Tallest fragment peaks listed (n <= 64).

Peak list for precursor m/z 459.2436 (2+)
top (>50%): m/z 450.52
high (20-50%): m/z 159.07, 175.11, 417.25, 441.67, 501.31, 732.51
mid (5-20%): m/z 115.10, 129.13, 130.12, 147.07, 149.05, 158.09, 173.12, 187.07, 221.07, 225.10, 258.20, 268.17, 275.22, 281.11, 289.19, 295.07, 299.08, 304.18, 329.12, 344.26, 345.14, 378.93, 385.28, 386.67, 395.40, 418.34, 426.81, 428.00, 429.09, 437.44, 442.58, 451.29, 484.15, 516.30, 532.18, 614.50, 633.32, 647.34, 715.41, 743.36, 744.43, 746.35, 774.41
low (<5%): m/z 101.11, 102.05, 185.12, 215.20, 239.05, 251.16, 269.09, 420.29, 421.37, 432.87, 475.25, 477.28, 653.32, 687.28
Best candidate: QRTDIER
Assignment confidence: very high, 99%
Calculated mass: 916.4726 Da
Precursor error: +0.0 ppm
Matched intensity: 39%
Backbone bonds with an ion: 5 of 6
From protein: Elongation factor Tu (tuf, B8I5N8)
Observed mass: 916.473 Da
Order taken from the database: Q1-R2
Explained peaks: a1 101.11, y1-17 158.09, y1 175.11, b2-17 268.17, y2 304.18, y3 417.25, y3 M+1 418.34, precursor-18^2+ 450.52, b4-17 484.15, b4 501.31, y4 532.18, y5 633.32, a6 715.41, b6 743.36, b6 M+1 744.43

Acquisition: Sample details: organism: Ruminiclostridium cellulolyticum + Desulfovibrio vulgaris + Methanospirillum hungatei + Methanosaeta concilii; strain: H10 + Hildenborough + JF-1 + GP6; material: cells (quad-culture cell pellet); medium: modified VM medium with 10 g/L cellulose. Protease for the digest: trypsin. MS/MS on LTQ Orbitrap Elite, fragmentation by HCD. Fragment m/z values are accurate only to about 0.5.